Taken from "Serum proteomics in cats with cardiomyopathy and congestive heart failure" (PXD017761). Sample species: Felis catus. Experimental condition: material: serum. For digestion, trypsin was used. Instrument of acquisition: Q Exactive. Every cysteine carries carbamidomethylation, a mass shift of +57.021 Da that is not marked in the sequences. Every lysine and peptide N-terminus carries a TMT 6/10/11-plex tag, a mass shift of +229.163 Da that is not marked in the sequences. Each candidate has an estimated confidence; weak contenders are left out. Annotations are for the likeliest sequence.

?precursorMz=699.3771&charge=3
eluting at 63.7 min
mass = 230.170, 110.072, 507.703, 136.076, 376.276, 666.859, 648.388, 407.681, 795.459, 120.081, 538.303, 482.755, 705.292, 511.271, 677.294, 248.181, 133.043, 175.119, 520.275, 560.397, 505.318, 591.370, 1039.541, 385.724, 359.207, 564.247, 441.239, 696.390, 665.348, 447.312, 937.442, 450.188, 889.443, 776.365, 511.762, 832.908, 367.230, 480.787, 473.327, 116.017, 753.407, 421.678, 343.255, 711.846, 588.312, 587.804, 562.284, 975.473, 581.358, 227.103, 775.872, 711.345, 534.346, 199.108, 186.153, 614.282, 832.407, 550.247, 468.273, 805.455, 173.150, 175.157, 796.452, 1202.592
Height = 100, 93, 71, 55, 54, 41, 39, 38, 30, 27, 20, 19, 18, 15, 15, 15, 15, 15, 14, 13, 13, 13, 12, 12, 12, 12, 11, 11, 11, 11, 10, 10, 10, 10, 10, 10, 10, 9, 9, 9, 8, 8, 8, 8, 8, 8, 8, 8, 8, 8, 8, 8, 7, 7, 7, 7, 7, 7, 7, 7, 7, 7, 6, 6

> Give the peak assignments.
376.276: y1 +K
534.346: y3 +GT
591.370: y4 +G
648.388: y5 +G
795.459: y6 +F
343.255: b1 +L
1202.592: b10
120.081: immonium F
136.076: immonium Y
230.170: tag ion

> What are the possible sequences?
LSSYGSGSAYVFGGGTK
Assignment confidence: 99%

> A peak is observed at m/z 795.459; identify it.
That's y6 at m/z 795.459, in other words the last 6 residues (FGGGTK), charge 1+.